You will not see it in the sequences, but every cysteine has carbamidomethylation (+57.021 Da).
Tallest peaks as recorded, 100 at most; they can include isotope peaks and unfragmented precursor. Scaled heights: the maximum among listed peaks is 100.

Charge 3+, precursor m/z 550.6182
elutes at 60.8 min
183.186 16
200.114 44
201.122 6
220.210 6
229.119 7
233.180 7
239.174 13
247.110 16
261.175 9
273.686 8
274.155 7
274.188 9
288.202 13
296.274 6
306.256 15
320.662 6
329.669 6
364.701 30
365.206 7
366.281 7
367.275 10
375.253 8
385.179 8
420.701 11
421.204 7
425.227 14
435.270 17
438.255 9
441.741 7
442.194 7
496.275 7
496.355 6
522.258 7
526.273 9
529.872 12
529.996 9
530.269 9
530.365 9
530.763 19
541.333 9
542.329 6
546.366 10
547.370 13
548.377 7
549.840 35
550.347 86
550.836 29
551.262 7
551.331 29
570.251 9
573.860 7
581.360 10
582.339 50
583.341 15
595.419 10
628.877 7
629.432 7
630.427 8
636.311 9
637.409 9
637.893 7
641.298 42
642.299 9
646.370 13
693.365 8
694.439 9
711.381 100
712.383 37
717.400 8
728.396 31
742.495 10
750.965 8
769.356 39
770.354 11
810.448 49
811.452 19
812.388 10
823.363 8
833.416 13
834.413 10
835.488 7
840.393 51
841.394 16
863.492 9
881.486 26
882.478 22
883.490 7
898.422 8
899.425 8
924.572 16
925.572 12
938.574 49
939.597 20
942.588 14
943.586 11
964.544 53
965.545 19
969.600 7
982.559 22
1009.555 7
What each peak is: 288.202 -> y2 +IR; 435.270 -> y3 +F; 582.339 -> y4 +F; 711.381 -> y5 +E; 810.448 -> y6 +V; 881.486 -> y7 +A; 200.114 -> b1 +[Carbamyl]-R; 425.227 -> b3 +PQ; 526.273 -> b4 +T; 641.298 -> b5 +D; 769.356 -> b6 +Q; 385.179 -> b6++; 840.393 -> b7 +A; 420.701 -> b7++; 693.365 -> y5-H2O; 496.275 -> y8-H2O++; 823.363 -> b7-NH3; 442.194 -> int(PQTD); 570.251 -> int(PQTDQ); 421.204 -> b7++ M+1; 583.341 -> y4 M+1; 642.299 -> b5 M+1; 712.383 -> y5 M+1; 770.354 -> b6 M+1; 811.452 -> y6 M+1; 841.394 -> b7 M+1
Peptide candidates:
1. [Carbamyl]-RPQTDQAVEFFIR, firm, 99%
Calculated mass: 1648.8322 Da
Precursor error: +0.4 ppm
Matched intensity: 39%
Bond coverage: 10 of 12
Species: Homo sapiens
Observed mass: 1648.833 Da
Residues the ladder does not order: P2-Q3, I12-R13

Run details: Sample source (organism): Homo sapiens. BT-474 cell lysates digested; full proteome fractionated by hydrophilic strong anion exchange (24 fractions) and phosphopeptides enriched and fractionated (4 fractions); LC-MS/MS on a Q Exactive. The sample: strain: BT-474; material: cultured breast cancer cells; extract: full proteome, hydrophilic strong anion exchange fractionation; fraction: 6. Cleavage enzyme: trypsin. The method of fragmentation was HCD.